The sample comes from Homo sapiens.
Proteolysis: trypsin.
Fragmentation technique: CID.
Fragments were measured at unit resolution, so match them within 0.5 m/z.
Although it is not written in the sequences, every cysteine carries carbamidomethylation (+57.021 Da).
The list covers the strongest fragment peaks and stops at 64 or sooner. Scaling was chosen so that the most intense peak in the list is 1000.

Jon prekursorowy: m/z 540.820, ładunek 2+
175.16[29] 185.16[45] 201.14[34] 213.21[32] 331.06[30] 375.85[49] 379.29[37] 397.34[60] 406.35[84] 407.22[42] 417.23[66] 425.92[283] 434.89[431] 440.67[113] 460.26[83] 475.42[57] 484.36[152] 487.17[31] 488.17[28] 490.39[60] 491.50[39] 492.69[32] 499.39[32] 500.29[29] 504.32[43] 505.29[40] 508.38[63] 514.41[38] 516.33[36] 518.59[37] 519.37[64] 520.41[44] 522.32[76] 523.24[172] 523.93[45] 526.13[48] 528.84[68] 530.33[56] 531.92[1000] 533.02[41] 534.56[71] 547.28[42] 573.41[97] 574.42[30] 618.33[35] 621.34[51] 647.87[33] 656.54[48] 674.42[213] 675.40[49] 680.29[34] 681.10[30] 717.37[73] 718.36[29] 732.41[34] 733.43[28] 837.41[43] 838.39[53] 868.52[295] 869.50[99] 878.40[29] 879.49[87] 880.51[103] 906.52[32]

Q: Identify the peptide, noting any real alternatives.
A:
1. IVGHTLWVR 0.99

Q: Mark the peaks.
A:
* 175.16 = y1
* 185.16 = a2
* 213.21 = b2
* 379.29 = a4
* 406.35 = y6 2+
* 425.92 = y7-H2O 2+
* 434.89 = y7 2+
* 460.26 = y3
* 484.36 = y8 2+
* 490.39 = b5-H2O
* 508.38 = b5
* 531.92 = precursor-H2O 2+
* 573.41 = y4
* 574.42 = y4 13C
* 621.34 = b6
* 674.42 = y5
* 675.40 = y5 13C
* 868.52 = y7
* 869.50 = y7 13C
* 906.52 = b8

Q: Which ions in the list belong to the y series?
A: y1, y3, y4, y5, y6, y7 and y8.

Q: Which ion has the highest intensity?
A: The m/z 531.92 peak is precursor-H2O 2+, meaning the whole peptide after loss of water.